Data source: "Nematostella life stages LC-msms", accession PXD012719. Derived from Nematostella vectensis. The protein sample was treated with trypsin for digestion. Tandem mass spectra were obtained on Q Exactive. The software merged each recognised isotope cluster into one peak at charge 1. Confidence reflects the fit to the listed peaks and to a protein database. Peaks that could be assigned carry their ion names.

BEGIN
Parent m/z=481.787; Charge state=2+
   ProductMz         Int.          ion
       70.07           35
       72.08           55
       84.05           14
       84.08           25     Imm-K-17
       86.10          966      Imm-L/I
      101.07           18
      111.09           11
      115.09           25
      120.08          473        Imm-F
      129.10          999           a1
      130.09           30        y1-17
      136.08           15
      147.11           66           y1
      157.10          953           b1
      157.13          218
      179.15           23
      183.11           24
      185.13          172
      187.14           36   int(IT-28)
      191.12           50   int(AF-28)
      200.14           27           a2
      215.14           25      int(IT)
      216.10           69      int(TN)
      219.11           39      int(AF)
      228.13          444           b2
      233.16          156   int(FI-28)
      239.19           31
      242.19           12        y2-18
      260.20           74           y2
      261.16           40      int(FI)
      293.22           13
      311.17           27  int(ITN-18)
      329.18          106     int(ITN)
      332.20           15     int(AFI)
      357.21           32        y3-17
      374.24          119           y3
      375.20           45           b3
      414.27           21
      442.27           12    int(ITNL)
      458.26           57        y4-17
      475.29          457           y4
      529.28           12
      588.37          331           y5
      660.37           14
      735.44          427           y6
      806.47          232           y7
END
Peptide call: (carb)-LAFITNLK
Estimated confidence: probable
Not ruled out: none in contention
Molecular formula: C45H75N11O12
Backbone bonds with an ion: 7 of 7
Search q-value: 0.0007
Protein: Glutamate dehydrogenase (NEMVEDRAFT_v1g227888, A7RFX2)
Residues: 285-292
Organism: Nematostella vectensis
Measured neutral mass: 961.559 Da